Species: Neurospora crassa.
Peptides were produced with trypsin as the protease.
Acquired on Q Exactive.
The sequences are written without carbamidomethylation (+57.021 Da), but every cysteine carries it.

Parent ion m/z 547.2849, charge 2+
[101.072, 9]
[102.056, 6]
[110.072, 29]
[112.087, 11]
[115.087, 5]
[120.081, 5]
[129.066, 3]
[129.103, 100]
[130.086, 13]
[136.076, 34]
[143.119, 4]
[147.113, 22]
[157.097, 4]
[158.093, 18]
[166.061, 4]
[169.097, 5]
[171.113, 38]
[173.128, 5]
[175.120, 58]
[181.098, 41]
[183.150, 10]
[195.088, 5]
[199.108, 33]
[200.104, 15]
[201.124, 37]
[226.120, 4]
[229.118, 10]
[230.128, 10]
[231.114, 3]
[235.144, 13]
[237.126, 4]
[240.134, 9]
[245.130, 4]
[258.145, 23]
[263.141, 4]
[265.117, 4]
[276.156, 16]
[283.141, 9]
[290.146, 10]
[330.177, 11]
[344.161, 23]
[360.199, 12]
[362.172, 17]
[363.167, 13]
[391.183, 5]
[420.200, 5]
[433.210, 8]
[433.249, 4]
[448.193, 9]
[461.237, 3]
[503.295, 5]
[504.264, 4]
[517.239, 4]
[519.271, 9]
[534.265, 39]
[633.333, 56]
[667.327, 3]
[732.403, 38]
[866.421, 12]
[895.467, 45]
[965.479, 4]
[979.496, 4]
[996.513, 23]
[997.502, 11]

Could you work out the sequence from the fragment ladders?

With a charge of 2+, the precursor at m/z 547.2849 amounts to 1092.555 Da as a neutral molecule.

y ions: C-terminus first, starting mass water plus a proton (19.018):
y1 175.120: +156.102 = R
y(n) 534.265: +359.145 = residues not identified by this step
y(n) 633.333: +99.068 = V
y(n) 732.403: +99.070 = V
y(n) 895.467: +163.064 = Y
y(n) 996.513: +101.046 = T
MH+ minus the last y ion: 97.05 = P

b series, N-terminal residue first, counted from a proton (1.007):
b2 199.108: +198.101 = a gap that may be P + T (this step gives no order)
b3 362.172: +163.064 = Y
b4 461.237: +99.065 = V

What the steps support is PTYVV(359.145 Da)R; they leave the rest open.

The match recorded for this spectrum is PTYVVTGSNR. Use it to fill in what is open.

- TGSN: calculated 359.144, observed 359.145
The whole peptide comes to 1092.556 Da, against 1092.555 measured.

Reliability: confident, 99%
Peak annotations:
112.09,immonium R-NH3
136.08,immonium Y
158.09,y1-NH3
171.11,a2
173.13,int(VT-CO)
175.12,y1
181.10,b2-H2O
199.11,b2
201.12,int(VT)
235.14,int(YV-CO)
237.13,int(TY-CO)
240.13,int(VTG-H2O)
258.15,int(VTG)
263.14,int(YV)
265.12,int(TY)
344.16,b3-H2O
362.17,b3
433.25,a4
461.24,b4
517.24,y5-NH3
534.27,y5
633.33,y6
732.40,y7
895.47,y8
979.50,y9-NH3
996.51,y9